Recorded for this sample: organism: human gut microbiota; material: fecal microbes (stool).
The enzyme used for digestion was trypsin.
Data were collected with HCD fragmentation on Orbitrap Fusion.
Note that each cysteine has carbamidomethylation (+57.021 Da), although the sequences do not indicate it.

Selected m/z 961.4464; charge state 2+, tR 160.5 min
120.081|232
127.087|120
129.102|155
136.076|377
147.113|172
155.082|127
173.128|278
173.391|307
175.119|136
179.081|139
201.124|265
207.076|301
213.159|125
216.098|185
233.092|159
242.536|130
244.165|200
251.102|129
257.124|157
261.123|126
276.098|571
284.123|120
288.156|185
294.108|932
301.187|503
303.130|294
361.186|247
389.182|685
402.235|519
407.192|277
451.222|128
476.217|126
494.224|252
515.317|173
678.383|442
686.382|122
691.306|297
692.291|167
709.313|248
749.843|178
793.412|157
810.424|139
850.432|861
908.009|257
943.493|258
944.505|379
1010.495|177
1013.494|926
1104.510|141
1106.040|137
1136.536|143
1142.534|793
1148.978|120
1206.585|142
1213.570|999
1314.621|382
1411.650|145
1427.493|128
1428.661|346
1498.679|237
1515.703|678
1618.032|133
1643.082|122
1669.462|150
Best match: [Carbamyl]-YSISNTAEYGDYITGPK (likely)
Measured neutral mass: 1920.878 Da
Annotated peaks: int(GP-28) at 127.09; y1-18 at 129.10; immonium Y at 136.08; y1 at 147.11; int(GP) at 155.08; int(SI-28) at 173.13; a1 at 179.08; int(SI) at 201.12; b1 at 207.08; int(NT) at 216.10; y2 at 244.17; b2-18 at 276.10; int(SIS) at 288.16; b2 at 294.11; y3 at 301.19; int(SNT) at 303.13; b3-18 at 389.18; y4 at 402.24; b3 at 407.19; b4-18 at 476.22; b4 at 494.22; y5 at 515.32; y6 at 678.38; b6-18 at 691.31; b6-17 at 692.29; b6 at 709.31; y14-17^2 at 749.84; y7 at 793.41; y8 at 850.43; y9 at 1013.49; y10 at 1142.53; y11 at 1213.57; y12 at 1314.62; y13-17 at 1411.65; y13 at 1428.66; y14-17 at 1498.68; y14 at 1515.70